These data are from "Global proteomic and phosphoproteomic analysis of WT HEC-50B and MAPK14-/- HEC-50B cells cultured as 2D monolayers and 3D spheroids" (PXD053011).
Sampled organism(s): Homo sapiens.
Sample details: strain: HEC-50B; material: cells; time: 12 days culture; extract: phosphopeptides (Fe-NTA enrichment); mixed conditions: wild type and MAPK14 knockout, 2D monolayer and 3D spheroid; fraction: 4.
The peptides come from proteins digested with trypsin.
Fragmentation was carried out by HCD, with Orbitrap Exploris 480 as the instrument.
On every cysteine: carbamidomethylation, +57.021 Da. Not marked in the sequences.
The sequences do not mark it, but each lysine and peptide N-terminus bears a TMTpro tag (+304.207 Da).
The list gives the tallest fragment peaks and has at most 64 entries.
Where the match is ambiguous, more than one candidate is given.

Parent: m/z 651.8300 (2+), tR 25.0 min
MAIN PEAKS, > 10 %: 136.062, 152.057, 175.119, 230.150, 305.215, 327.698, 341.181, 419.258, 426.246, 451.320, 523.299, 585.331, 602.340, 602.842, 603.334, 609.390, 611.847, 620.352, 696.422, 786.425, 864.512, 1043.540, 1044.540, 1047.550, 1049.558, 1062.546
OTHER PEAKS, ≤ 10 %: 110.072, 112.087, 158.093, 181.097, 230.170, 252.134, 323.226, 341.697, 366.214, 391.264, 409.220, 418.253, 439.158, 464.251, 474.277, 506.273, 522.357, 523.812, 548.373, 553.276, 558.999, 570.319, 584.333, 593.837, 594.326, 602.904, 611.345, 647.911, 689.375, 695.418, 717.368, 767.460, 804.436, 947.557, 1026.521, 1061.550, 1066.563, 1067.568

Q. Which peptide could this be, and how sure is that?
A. NPS(+79.97)PPPPGR
ID confidence: 99%

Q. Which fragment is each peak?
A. R-NH3 immonium = 112.09; y(1)-NH3 = 158.09; y(1) = 175.12; int PPG = 252.13; tag ion = 305.22; a(1) = 391.26; y(4)-NH3 = 409.22; b(1) = 419.26; y(4) = 426.25; y(5)-NH3 = 506.27; y(5) = 523.30; b(3)-H3PO4 = 585.33; prec-H3PO4(2+) = 602.84; y(6) = 620.35; y(7)-H3PO4 = 689.38; y(8)-H3PO4 = 786.43

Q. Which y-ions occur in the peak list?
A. y1, y4, y5 and y6.

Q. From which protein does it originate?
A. Protein SAAL1 (SAAL1, Q96ER3), residues 4 to 12.

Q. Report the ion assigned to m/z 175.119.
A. The identity of the m/z 175.119 peak is y(1): the last residue (R), charge 1+.

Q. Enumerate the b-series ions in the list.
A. b1.